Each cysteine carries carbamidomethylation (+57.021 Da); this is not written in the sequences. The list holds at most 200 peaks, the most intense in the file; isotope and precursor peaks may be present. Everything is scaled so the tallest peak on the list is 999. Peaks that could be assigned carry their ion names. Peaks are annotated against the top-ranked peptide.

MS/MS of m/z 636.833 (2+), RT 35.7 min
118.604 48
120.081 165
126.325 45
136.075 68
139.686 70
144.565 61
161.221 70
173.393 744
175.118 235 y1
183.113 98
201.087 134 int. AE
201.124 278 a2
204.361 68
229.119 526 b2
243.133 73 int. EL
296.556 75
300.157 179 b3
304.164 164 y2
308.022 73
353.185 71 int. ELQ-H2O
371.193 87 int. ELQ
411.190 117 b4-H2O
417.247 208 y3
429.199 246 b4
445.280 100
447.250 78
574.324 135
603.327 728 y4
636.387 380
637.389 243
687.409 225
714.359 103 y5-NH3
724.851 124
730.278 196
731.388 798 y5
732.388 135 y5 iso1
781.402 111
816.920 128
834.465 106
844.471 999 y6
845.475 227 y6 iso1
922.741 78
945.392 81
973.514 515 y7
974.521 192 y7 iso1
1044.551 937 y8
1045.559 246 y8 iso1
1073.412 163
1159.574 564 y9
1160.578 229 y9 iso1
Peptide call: LDAELQWIER
Confidence: confident
Elemental formula: C57H89N15O18 | Matched intensity: 68% | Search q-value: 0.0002 | Taxon: Ferrimicrobium acidiphilum | Precursor neutral mass: 1271.651 Da | Stretches of unproven order: none
Likely interfering peptide: GYHQEDVDEFLEQVAK (3+), giving 445.280 is y4; 574.324 is y5; 687.409 is y6; 730.278 is b6

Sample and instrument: Taxon: Ferrimicrobium acidiphilum DSM 19497. The sample: run type: fraction series; strain: DSM 19497; material: cells; fraction: basic reverse phase fraction 07. Enzymatic digestion was performed using trypsin. Acquisition details: instrument Orbitrap Fusion, fragmentation HCD.